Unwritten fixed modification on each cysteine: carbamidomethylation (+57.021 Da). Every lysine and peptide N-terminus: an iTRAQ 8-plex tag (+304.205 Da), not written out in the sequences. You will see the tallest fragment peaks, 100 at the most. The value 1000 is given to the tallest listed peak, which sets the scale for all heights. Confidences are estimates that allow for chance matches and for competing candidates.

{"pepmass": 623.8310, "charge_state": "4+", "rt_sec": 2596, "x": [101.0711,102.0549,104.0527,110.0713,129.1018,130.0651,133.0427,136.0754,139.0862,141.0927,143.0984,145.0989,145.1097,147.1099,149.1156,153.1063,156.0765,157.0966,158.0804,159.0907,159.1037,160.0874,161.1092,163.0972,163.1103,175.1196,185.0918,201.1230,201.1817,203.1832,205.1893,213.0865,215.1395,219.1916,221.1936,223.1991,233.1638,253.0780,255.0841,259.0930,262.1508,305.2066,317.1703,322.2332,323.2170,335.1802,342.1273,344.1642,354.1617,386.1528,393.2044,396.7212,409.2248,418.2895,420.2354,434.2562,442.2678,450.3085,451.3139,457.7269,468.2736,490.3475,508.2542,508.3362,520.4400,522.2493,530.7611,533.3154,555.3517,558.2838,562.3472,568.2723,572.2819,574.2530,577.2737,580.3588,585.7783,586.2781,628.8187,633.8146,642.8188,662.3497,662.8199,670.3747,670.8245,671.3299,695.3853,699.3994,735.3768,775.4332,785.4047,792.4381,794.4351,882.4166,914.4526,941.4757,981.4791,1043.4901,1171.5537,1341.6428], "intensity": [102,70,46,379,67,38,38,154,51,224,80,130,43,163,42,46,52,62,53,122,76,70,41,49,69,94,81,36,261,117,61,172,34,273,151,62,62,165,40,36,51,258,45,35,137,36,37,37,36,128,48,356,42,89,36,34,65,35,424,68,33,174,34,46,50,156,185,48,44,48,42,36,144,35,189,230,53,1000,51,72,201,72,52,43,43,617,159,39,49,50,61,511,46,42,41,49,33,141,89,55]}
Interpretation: HIDDEEQLGVFIPDEK (99%)
Modified residues: only the fixed ones
Precursor mass error: -4.3 ppm
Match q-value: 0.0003
Organism: Penaeus vannamei
Residues whose order the peaks leave open: V10-I12
Assignments: 451.31 = y1, 580.36 = y2, 695.39 = y3, 792.44 = y4, 396.72 = y4++, 442.27 = b1, 555.35 = b2, 670.37 = b3, 785.40 = b4, 393.20 = b4++, 914.45 = b5, 457.73 = b5++, 1043.49 = b6, 522.25 = b6++, 1171.55 = b7, 586.28 = b7++, 642.82 = b8++, 1341.64 = b9, 671.33 = b9++, 562.35 = y2-H2O, 577.27 = b7-H2O++, 633.81 = b8-H2O++, 662.82 = b9-NH3++, 129.10 = internal GV-CO, 157.10 = internal GV, 185.09 = internal PD-CO, 213.09 = internal PD, 259.09 = internal EE, 342.13 = internal PDE, 101.07 = Imm-Q, 102.05 = Imm-E, 110.07 = Imm-H

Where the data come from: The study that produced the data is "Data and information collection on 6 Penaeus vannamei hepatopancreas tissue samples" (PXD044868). The sample was prepared from Penaeus vannamei. Conditions of this sample: material: hepatopancreas; treatment: white spot syndrome virus infection; time: 12 h post infection. Protease for the digest: trypsin. The data come from Q Exactive HF.